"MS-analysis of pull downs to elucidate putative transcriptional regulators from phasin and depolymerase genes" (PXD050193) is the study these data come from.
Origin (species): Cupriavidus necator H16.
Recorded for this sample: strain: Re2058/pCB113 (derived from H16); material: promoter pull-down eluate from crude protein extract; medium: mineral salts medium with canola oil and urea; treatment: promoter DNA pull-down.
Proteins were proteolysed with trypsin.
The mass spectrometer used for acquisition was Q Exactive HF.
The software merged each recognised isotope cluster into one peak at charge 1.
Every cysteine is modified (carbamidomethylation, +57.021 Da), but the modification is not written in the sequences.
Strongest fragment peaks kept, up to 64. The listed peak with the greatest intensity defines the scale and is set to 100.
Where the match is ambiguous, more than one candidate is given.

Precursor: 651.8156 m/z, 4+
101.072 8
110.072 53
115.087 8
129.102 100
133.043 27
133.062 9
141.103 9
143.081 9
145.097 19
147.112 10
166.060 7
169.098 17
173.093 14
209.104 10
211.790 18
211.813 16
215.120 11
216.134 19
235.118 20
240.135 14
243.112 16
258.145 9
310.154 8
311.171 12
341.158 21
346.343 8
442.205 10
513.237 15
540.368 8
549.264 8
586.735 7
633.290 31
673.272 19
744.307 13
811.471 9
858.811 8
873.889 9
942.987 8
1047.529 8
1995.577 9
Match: LSKPAAATAAAVPHAGNACTACATHAN
P(correct): 90%
Modified residues: only the fixed ones
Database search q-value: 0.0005
Taxon: Cupriavidus necator
Order not shown by the fragments: L1-A9, A10-T20, H25-A26
Peak assignments:
101.072 8 ?
110.072 53 imm H
115.087 8 ?
129.102 100 ?
133.043 27 imm C(cam)
133.062 9 y1
141.103 9 ?
143.081 9 ?
145.097 19 ?
147.112 10 ?
166.060 7 ?
169.098 17 ?
173.093 14 ?
209.104 10 ?
211.790 18 ?
211.813 16 ?
215.120 11 ?
216.134 19 ?
235.118 20 ?
240.135 14 internal PAA
243.112 16 ?
258.145 9 ?
310.154 8 internal ATH
311.171 12 internal PAAA
341.158 21 y3
346.343 8 ?
442.205 10 y4
513.237 15 y5
540.368 8 ?
549.264 8 ?
586.735 7 y11-H2O²⁺
633.290 31 ?
673.272 19 y6
744.307 13 y7
811.471 9 b9
858.811 8 ?
873.889 9 ?
942.987 8 ?
1047.529 8 ?
1995.577 9 ?